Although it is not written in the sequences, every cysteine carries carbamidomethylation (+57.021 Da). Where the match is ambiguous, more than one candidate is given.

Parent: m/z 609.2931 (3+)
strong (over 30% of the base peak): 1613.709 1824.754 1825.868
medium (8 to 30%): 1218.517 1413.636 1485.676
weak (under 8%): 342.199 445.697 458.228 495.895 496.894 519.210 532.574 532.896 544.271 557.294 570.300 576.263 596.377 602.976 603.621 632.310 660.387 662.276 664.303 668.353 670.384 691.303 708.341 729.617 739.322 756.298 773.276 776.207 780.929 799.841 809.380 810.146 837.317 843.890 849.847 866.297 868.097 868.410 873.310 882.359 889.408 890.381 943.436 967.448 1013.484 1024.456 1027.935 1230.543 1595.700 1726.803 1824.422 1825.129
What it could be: no peptide assigned

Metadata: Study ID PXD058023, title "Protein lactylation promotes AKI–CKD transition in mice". Organism: Mus musculus. Sample conditions: material: kidney. Enzyme used for proteolysis: trypsin. Which instrument? timsTOF Pro. Fragments with a clear isotope pattern were recalculated as singly charged ions.